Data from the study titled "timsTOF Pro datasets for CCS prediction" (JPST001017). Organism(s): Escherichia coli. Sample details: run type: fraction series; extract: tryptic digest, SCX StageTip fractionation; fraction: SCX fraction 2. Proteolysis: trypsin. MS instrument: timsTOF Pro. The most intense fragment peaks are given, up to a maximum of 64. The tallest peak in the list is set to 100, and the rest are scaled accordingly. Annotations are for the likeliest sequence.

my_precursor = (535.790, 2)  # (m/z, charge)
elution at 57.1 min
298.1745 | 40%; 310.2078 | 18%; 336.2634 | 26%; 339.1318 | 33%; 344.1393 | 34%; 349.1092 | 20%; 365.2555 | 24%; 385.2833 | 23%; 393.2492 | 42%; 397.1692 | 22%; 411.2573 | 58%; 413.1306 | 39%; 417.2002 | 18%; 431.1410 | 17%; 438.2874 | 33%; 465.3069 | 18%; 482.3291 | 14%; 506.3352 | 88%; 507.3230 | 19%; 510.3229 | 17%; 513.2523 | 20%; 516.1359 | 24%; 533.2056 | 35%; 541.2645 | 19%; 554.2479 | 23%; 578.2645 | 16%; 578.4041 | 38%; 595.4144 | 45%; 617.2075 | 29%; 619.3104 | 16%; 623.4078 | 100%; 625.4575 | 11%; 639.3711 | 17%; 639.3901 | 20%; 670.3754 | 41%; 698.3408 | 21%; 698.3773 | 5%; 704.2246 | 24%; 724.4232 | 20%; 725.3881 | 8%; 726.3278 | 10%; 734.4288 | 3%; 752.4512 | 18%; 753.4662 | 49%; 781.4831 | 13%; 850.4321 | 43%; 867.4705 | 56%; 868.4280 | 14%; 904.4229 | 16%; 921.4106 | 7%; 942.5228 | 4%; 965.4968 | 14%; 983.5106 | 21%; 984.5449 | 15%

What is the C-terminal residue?
A (alanine).

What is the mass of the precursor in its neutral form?
Subtract 1.00728 from the m/z and multiply the result by 2: 1069.565 Da.

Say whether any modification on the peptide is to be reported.
Negative.

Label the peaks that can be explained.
{"b3": 310.2078, "b4": 411.2573, "b6": 623.4078, "b7": 752.4512, "b8": 867.4705, "y4-NH3": 431.1410, "b4-H2O": 393.2492, "b5-H2O": 506.3352, "b7-H2O": 734.4288, "a6": 595.4144, "PVT internal": 298.1745, "PVTLV internal": 510.3229}

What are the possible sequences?
  IPVTLVEDNA (confidence 99%)